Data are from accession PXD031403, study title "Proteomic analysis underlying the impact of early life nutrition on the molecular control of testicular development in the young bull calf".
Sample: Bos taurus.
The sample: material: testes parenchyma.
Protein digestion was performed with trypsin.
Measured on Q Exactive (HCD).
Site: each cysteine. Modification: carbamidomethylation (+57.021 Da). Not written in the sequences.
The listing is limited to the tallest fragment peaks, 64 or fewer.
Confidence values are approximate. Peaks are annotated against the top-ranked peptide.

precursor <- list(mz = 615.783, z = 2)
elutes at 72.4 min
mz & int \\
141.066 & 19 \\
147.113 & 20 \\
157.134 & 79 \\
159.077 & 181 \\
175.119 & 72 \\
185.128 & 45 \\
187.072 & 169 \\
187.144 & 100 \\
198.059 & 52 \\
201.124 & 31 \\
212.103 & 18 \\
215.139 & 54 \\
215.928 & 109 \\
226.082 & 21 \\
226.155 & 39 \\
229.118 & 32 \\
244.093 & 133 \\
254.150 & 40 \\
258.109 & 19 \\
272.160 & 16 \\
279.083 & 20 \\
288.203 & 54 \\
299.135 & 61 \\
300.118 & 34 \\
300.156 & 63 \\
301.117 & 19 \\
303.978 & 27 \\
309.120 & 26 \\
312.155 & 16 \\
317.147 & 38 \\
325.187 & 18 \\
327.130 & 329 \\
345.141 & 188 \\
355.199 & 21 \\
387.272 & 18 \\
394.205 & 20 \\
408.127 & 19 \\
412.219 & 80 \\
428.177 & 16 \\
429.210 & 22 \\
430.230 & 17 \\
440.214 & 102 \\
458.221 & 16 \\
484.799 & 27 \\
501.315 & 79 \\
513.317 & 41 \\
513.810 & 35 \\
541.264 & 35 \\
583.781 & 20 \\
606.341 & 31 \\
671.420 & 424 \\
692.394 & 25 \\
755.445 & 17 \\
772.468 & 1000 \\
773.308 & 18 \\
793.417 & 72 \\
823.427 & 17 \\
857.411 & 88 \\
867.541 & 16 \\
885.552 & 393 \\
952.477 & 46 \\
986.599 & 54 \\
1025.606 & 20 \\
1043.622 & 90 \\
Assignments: 147.113 is y1+; 279.083 is b2+; 408.127 is b3+; 412.219 is y7++; 583.781 is precursor-CH4SO++; 692.394 is y6+; 823.427 is y7+; 952.477 is y8+
ID: M[+15.9949]MEMFGLVEK
Estimated confidence: 0.65
Lower-ranked matches: MM[+15.9949]EMFGLVEK, probability 0.25
These differ only in where the modification sits.
Protein match: Collagen alpha-1(XIV) chain (COL14A1, E1BA17) | Taxon: Bos taurus
Probable second peptide in the scan: DAGTITGLNVLR (2+, m/z 615.35): 175.119 is y1+; 187.072 is b2+; 244.093 is b3+; 288.203 is y2+; 345.141 is b4+; 387.272 is y3+; 458.221 is b5+; 501.315 is y4+; 671.420 is y6+; 772.468 is y7+; 885.552 is y8+; 986.599 is y9+; 1043.622 is y10+